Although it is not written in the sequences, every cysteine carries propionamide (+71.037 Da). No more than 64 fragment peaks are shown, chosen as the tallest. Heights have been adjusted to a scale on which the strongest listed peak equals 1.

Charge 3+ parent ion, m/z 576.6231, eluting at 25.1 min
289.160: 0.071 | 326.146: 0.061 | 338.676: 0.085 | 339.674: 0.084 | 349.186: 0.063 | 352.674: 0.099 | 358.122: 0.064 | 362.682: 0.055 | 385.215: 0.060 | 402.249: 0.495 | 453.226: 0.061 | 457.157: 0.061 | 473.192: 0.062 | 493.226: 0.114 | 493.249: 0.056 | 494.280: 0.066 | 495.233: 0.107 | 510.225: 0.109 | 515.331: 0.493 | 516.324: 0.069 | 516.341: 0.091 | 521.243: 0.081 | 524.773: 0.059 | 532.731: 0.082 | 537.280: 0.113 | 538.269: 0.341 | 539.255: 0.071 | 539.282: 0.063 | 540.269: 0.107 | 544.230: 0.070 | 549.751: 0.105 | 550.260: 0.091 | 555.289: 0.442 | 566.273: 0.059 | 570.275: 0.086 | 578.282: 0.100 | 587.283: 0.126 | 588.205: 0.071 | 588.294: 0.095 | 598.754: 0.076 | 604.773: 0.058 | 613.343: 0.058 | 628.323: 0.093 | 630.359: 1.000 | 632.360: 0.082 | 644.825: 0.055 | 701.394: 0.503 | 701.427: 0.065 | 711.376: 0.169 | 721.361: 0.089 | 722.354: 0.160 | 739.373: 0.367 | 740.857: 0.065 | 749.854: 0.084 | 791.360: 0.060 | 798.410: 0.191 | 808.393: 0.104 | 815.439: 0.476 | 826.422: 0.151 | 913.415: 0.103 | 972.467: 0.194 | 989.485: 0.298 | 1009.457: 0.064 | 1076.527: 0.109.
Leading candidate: KTPNNPSCNADLINR
Estimated confidence: 0.99
Intensity explained: 70% | Bond coverage: 10 of 14 | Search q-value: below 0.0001 | Protein: Voltage-dependent calcium channel subunit alpha-2/delta-1 (CACNA2D1, P54289) | Protein positions: 690-704 | Measured neutral mass: 1726.847 Da | Order not shown by the fragments: K1-T2, P3-N5, N14-R15
Fragment assignments:
289.160  y2
326.146  PNN internal
385.215  y3-NH3
402.249  y3
515.331  y4
537.280  b5-H2O
538.269  b5-NH3
549.751  b10++
555.289  b5
578.282  y10-H2O++
587.283  y10++
598.754  b11-NH3++
613.343  y5-NH3
630.359  y5
701.394  y6
711.376  a7
721.361  b7-H2O
722.354  b7-NH3
739.373  b7
740.857  y13-H2O++
749.854  y13++
791.360  y14-H2O++
798.410  y7-NH3
815.439  y7
913.415  b8
972.467  y8-NH3
989.485  y8
1009.457  b9-H2O
1076.527  y9

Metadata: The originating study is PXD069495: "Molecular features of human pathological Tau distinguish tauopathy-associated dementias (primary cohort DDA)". The sample analysed here came from Homo sapiens. The sample: material: cerebral cortex; clinical group: chronic traumatic encephalopathy; extract: sarkosyl-insoluble fraction. enzyme=trypsin. The spectra were recorded on timsTOF Pro.